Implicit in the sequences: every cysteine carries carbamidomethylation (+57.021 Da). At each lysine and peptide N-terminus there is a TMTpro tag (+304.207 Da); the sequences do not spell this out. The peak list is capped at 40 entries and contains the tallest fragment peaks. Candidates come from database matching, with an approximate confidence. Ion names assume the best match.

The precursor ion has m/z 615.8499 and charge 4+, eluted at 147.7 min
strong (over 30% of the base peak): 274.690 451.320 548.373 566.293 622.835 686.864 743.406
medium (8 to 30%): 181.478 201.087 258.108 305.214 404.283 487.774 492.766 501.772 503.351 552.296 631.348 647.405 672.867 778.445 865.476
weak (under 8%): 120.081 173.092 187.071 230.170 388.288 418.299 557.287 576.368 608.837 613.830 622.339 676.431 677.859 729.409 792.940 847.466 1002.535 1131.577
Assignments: int(TA) 173.092 | int(EG) 187.071 | int(AE) 201.087 | int(AEG) 258.108 | y2(2+) 274.690 | whole tag 305.214 | b1 418.299 | y1 451.320 | b7-H2O(2+) 492.766 | b7(2+) 501.772 | y2 548.373 | b8-H2O(2+) 557.287 | b8(2+) 566.293 | b3 576.368 | b9-H2O(2+) 613.830 | b9(2+) 622.835 | b4 647.405 | y4 676.431 | b10-H2O(2+) 677.859 | b10(2+) 686.864 | b11(2+) 743.406 | b5 778.445 | b12(2+) 792.940 | b6-H2O 847.466 | b6 865.476 | b7 1002.535 | b8 1131.577
Possible sequences:
1. LGTAMSHEIQLVAEGAPK	99%
Precursor mass error: +0.1 ppm
Bond coverage: 14 of 17
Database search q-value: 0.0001

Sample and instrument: The study's record names Homo sapiens and Mus musculus. Recorded for this sample: run type: fraction series; material: hippocampus; tmt channels: wild type and Crbn knockout mice (4 each); fraction: 14. The proteins were cleaved with trypsin. Recorded with HCD fragmentation (instrument: Orbitrap Eclipse).